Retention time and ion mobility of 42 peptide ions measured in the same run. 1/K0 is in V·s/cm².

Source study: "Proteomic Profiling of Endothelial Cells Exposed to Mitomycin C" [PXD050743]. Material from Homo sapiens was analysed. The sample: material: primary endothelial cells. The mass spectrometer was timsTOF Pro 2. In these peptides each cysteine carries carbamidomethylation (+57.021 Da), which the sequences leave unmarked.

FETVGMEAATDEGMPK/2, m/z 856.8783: 30.6 min, 1/K0 1.039
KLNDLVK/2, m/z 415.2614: 11.9 min, 1/K0 0.771
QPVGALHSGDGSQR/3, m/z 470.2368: 7.7 min, 1/K0 0.796
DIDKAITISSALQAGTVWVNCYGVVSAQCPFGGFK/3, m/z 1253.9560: 61.2 min, 1/K0 1.147
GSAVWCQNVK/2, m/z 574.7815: 16.7 min, 1/K0 0.866
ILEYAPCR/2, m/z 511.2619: 18.1 min, 1/K0 0.823
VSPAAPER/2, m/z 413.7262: 7.3 min, 1/K0 0.746
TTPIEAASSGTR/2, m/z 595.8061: 12.3 min, 1/K0 0.869
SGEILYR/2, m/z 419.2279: 14.6 min, 1/K0 0.741
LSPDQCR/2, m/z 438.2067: 6.8 min, 1/K0 0.767
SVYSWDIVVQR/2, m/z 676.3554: 42.6 min, 1/K0 0.941
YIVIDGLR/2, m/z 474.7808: 34.8 min, 1/K0 0.863
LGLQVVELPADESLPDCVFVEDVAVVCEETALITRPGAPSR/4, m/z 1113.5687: 63.0 min, 1/K0 1.205
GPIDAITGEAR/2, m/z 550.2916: 24.9 min, 1/K0 0.860
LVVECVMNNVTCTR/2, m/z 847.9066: 36.3 min, 1/K0 1.058
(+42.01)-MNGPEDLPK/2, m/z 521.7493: 25.7 min, 1/K0 0.831
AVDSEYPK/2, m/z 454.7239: 8.5 min, 1/K0 0.830
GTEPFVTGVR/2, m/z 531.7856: 22.3 min, 1/K0 0.830
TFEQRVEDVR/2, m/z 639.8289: 14.0 min, 1/K0 0.955
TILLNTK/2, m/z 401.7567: 19.1 min, 1/K0 0.753
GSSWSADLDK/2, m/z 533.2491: 18.5 min, 1/K0 0.824
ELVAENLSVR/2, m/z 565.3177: 25.7 min, 1/K0 0.866
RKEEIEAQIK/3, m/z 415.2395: 8.8 min, 1/K0 0.768
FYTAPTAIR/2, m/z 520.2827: 23.0 min, 1/K0 0.814
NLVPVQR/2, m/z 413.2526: 15.7 min, 1/K0 0.757
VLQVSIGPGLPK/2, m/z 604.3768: 39.4 min, 1/K0 0.906
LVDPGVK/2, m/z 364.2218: 11.5 min, 1/K0 0.732
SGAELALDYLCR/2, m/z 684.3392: 42.4 min, 1/K0 0.946
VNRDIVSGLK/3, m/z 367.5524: 16.0 min, 1/K0 0.674
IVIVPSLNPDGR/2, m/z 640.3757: 40.1 min, 1/K0 0.927
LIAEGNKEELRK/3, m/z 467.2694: 8.7 min, 1/K0 0.780
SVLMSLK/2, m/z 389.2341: 25.8 min, 1/K0 0.751
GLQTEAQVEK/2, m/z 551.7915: 10.5 min, 1/K0 0.843
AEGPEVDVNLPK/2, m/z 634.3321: 27.8 min, 1/K0 0.918
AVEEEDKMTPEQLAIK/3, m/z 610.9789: 25.9 min, 1/K0 0.811
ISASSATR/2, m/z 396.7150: 6.4 min, 1/K0 0.729
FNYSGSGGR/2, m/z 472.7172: 8.8 min, 1/K0 0.793
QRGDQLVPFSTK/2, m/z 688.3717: 23.6 min, 1/K0 0.965
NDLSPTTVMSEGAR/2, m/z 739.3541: 26.1 min, 1/K0 0.965
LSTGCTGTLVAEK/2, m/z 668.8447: 17.6 min, 1/K0 0.950
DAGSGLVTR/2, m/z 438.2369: 10.7 min, 1/K0 0.773
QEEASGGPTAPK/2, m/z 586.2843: 6.8 min, 1/K0 0.856